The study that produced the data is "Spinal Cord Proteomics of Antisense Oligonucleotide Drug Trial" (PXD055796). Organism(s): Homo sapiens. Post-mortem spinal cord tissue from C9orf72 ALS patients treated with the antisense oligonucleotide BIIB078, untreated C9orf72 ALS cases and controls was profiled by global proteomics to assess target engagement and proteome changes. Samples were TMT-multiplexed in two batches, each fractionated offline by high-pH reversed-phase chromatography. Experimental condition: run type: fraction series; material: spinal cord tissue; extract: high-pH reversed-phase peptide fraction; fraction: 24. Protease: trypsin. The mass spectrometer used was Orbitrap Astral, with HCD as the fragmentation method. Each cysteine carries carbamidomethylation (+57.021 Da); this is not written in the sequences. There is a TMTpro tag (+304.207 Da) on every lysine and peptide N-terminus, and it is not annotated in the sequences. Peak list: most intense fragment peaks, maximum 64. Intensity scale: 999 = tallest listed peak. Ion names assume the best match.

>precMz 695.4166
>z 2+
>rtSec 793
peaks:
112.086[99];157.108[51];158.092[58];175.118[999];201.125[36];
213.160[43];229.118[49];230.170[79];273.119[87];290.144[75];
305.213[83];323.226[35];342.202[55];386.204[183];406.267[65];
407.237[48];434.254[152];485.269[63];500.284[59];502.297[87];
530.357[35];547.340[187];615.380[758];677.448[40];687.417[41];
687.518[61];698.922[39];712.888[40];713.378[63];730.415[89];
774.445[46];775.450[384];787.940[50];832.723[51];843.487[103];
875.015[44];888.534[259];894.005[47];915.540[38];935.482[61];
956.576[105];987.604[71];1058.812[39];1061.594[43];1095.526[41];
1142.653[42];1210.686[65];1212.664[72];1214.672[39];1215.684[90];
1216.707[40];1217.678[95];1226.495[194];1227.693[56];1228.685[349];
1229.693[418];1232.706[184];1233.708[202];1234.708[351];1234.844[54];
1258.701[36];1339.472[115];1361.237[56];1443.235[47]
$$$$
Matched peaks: {"y1": 175.118, "y2": 290.144, "y4": 502.297, "y5": 615.380, "y6": 730.415, "y7": 843.487, "y8": 956.576, "b1": 434.254, "b2": 547.340, "b4": 775.450, "b5": 888.534, "b6": 987.604, "y1-H2O": 157.108, "y1-NH3": 158.092, "y2-NH3": 273.119, "y3-NH3": 386.204, "y4-NH3": 485.269, "y6-NH3": 713.378, "internal ID-CO": 201.125, "internal LV": 213.160, "internal ID": 229.118, "internal IID": 342.202, "imm. R-NH3": 112.086, "cleaved tag": 305.213}
Proposed sequence: EIIDLVLDR, firm, 99%
Chemical formula: C56[13C]7H109N13[15N]2O19
Theoretical neutral mass: 1388.8200 Da
Error: -1.0 ppm
Cleavages seen: 8 of 8
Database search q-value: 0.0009
Neutral mass: 1388.819 Da